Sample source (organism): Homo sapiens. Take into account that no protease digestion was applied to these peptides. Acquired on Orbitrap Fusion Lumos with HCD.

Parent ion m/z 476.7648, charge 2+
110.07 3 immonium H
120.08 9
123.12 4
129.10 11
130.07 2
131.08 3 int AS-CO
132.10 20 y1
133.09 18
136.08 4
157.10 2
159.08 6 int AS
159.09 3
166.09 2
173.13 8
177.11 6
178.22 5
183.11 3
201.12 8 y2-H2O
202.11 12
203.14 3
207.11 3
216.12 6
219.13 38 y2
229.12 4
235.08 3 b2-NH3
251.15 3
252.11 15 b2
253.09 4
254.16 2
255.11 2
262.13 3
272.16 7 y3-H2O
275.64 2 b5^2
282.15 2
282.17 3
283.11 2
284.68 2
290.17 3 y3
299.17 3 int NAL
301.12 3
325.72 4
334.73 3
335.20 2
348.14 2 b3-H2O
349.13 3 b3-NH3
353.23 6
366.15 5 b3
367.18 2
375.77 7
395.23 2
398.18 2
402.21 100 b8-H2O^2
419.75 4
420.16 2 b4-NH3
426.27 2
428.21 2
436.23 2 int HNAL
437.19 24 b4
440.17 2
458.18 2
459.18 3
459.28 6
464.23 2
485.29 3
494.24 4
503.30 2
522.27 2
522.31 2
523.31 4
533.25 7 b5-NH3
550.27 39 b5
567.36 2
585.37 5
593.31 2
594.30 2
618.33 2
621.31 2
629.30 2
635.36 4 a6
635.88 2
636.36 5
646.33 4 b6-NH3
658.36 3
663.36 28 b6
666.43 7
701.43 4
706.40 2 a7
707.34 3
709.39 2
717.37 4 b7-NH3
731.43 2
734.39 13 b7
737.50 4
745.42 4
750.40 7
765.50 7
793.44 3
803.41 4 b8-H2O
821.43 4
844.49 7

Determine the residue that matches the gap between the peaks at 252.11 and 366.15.
The gap amounts to 114.04; the matching residue is asparagine (N) at residue mass 114.04.

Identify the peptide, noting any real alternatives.
NHNALLASL - 99%